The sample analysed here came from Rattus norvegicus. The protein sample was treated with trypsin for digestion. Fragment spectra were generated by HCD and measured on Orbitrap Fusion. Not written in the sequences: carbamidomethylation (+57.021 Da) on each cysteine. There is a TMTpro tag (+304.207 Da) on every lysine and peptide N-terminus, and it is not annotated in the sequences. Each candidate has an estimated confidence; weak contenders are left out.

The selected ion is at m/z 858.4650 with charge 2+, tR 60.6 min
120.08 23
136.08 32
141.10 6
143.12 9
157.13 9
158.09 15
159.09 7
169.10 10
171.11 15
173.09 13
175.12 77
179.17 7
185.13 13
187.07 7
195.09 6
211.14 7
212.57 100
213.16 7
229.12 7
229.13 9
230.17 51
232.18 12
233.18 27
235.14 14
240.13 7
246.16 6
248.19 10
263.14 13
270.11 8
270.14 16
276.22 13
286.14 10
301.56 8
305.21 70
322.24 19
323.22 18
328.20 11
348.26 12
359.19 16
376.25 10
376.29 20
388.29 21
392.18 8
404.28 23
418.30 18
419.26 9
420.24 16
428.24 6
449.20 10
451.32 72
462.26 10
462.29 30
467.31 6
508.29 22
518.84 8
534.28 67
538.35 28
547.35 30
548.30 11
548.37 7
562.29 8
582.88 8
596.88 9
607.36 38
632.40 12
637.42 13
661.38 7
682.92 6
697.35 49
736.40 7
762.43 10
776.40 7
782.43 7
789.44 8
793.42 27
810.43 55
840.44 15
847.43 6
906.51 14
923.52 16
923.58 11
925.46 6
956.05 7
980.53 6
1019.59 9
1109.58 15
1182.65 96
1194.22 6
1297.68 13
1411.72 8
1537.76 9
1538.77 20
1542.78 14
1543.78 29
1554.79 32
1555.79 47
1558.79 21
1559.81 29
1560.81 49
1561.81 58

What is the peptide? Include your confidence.
NDYLIGEVYVAR, 0.99

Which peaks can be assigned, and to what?
1182.65 → y10
175.12 → y1
305.21 → intact tag
534.28 → b2
810.43 → b4
697.35 → b3
607.36 → y5
136.08 → imm. Y
793.42 → y7
508.29 → y4
923.52 → b5
158.09 → y1-NH3
1109.58 → b7
906.51 → y8
1297.68 → y11
328.20 → y3-NH3
286.14 → int GEV
449.20 → int GEVY
1019.59 → y9
419.26 → b1
229.13 → y2-NH3
392.18 → int DYL
782.43 → a4
736.40 → y6
776.40 → y7-NH3
246.16 → y2
980.53 → b6

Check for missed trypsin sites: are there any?
Missed cleavages: none.

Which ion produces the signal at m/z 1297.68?
What appears at m/z 1297.68 is y11, namely the last 11 residues (DYLIGEVYVAR), charge 1+.

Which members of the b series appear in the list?
b1, b2, b3, b4, b5, b6 and b7.